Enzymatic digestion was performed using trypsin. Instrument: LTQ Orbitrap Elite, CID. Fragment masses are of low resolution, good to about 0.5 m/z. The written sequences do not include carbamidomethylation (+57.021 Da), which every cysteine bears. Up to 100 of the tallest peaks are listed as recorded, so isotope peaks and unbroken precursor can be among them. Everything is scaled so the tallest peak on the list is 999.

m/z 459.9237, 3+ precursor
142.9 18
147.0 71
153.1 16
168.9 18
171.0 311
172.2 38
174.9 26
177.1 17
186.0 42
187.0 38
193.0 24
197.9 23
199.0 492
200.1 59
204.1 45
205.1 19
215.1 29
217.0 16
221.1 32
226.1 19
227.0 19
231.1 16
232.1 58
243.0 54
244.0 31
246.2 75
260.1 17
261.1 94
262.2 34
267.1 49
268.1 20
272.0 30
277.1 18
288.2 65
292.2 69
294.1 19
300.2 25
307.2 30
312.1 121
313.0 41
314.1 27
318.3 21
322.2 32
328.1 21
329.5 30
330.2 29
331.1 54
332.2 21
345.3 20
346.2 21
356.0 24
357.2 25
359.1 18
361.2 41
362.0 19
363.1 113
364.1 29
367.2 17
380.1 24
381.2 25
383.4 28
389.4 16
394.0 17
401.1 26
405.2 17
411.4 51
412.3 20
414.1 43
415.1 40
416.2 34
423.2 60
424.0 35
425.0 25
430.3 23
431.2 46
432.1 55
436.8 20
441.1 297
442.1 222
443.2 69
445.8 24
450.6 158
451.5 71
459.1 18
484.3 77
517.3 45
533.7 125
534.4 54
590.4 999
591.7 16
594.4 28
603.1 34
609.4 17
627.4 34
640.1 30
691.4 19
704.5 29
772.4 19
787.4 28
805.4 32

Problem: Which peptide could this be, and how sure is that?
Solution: VVLVSDRFTGER
Assignment confidence: 99%

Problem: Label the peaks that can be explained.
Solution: {"590.4": "y10²⁺", "199.0": "b2", "171.0": "a2", "441.1": "y7²⁺", "533.7": "y9²⁺", "312.1": "b3"}

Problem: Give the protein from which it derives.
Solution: DNA-binding transcriptional regulator BolA (bolA, P0ABE2), residues 41 to 52.

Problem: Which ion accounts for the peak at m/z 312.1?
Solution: m/z 312.1 is identified as b3, representing the first 3 residues (VVL), charge 1+.